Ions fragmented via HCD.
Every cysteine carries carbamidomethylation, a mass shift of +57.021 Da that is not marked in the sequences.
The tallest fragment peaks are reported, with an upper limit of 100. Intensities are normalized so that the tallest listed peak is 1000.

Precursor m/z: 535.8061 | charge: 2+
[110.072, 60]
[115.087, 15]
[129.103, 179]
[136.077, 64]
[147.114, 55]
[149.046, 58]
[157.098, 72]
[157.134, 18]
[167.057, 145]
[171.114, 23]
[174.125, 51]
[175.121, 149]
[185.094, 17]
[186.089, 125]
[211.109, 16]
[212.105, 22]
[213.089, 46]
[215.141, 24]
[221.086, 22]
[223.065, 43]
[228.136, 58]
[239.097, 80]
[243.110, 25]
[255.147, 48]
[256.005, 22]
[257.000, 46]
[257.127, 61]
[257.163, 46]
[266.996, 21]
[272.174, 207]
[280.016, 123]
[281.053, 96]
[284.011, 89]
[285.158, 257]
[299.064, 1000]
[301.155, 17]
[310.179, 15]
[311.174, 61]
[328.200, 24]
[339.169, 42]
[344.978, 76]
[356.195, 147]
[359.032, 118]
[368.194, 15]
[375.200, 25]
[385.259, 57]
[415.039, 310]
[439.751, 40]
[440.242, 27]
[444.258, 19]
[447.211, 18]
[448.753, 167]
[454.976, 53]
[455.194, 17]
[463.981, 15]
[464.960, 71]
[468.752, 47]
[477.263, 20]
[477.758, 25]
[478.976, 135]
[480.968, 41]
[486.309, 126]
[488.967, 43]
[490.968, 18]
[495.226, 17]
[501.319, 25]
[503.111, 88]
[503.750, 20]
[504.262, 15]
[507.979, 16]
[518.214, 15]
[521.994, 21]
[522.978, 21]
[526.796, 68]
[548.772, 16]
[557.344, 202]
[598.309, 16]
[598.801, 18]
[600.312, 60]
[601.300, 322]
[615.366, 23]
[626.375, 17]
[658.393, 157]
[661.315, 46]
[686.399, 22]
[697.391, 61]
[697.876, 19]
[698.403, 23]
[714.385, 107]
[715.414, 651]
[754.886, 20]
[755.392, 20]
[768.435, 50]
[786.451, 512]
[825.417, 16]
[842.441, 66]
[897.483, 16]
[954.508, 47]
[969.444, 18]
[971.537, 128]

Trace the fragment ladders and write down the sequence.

The precursor at m/z 535.8061, charge 2+, has a neutral mass of 1069.598 Da.

y series from the C-terminal end, starting value H2O + H+ (19.018):
y1 175.121: +156.103 = R
y2 272.174: +97.053 = P
y3 385.259: +113.085 = L/I
y4 486.309: +101.050 = T
y5 557.344: +71.035 = A
y6 658.393: +101.049 = T
y7 715.414: +57.021 = G
y8 786.451: +71.037 = A
y10 971.537: +185.086 = a mass that would fit A + N, or G + Q
What is left from the last y ion to MH+: 99.07 = V

From the N-terminus, the b series, with one proton (1.007) as its origin:
b? 157.098: +156.091 = a mass that would fit R, or G + V
b? 285.158: +128.060 = Q
b? 356.195: +71.037 = A

Given the precursor mass, the b ion at 157.098 and the y ion at 971.537 break bonds that are 57.02 apart: G

We match the spectrum to VGQAGTATLPR, calculated mass 1069.588 Da. These steps cannot tell L from I.

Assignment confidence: firm
Matched peaks: 129.103: a2, 157.098: b2, 175.121: y1, 186.089: internal GQ, 215.141: internal TL, 255.147: y2-NH3, 257.127: internal GQA, 257.163: a3, 272.174: y2, 285.158: b3, 301.155: internal AGTA, 328.200: a4, 339.169: b4-NH3, 356.195: b4, 385.259: y3, 448.753: y9-H2O^2+, 477.263: y10-H2O^2+, 477.758: y10-NH3^2+, 486.309: y4, 526.796: prec-H2O^2+, 557.344: y5, 658.393: y6, 715.414: y7, 768.435: y8-H2O, 786.451: y8, 897.483: y9-NH3, 954.508: y10-NH3, 971.537: y10